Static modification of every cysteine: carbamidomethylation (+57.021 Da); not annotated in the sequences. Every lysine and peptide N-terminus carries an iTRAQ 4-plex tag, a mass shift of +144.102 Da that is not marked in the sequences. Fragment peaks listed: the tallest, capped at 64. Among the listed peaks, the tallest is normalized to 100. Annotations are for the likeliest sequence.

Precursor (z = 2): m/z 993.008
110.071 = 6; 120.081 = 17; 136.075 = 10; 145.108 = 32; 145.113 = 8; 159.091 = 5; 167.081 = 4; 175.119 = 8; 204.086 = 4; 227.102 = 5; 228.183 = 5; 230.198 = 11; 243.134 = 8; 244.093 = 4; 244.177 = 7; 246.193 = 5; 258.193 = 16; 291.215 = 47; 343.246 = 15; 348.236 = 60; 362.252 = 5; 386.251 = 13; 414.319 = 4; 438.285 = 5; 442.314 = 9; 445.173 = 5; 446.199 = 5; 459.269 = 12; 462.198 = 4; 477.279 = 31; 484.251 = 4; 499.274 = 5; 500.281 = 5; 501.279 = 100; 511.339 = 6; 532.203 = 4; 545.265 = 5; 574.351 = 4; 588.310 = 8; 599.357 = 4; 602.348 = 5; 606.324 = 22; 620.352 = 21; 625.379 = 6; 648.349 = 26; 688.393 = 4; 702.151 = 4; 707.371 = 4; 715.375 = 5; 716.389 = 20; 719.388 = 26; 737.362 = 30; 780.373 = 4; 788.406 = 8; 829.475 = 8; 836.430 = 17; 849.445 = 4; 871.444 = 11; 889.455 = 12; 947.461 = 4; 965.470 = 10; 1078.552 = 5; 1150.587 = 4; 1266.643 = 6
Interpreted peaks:
- y1 +K, 291.215
- y2 +G, 348.236
- y3 +E, 477.279
- y4 +E, 606.324
- y5 +M, 737.362
- y6 +V, 836.430
- y7 +E, 965.470
- y8 +I, 1078.552
- y10 +ST, 1266.643
- b1 +L, 258.193
- b2 +Q, 386.251
- b3 +D, 501.279
- b4 +F, 648.349
- b5 +A, 719.388
- y3-18, 459.269
- y4-18, 588.310
- y7-18, 947.461
- b3-17, 484.251
- b6-18, 788.406
- b7-18, 889.455
- a1, 230.198
- a4, 620.352
- int. IE, 243.134
- int. QD, 244.093
- int. QDFA, 462.198
- Imm-F, 120.081
- tag ion, 145.108
Proposed sequence: LQDFASTIEVMEEGK - 99%
PTMs: only the fixed ones | Calculated monoisotopic mass: 1984.0067 Da | Share of listed intensity explained: 71% | From protein: Myosin-11 (Myh11, O08638) | Protein positions: 1380-1394

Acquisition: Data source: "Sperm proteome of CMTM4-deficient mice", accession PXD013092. The sample comes from Mus musculus. The sample: material: sperm; itraq mix: Cmtm4 knockout and wild type. The peptides result from digestion with trypsin. Spectrometer: Q Exactive.